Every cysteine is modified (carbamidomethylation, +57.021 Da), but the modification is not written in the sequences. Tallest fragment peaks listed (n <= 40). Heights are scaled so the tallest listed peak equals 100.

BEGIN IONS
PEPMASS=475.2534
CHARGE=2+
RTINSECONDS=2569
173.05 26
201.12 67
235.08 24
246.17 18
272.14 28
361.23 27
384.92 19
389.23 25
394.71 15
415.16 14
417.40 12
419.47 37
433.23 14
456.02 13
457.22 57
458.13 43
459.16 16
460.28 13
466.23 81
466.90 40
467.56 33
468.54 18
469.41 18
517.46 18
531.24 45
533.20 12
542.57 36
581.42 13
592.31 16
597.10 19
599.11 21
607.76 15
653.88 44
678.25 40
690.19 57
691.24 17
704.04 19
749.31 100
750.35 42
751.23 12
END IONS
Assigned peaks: 246.17 is y2 +VK, 361.23 is y3 +D, 531.24 is y5 +GI, 678.25 is y6 +F, 749.31 is y7 +A, 201.12 is b2 +AE, 272.14 is b3 +A, 173.05 is a2, 466.23 is parent-18(2+), 750.35 is y7 M+1
Proposed peptide: AEAFGIDVK
ID confidence: 0.99
Calculated monoisotopic mass: 948.4916 Da; Precursor error: +0.6 ppm; Share of listed intensity explained: 40%; Measured neutral mass: 948.492 Da

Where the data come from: Protease used: trypsin. How were the ions fragmented? By CID. Expect fragment mass errors of up to 0.5 m/z.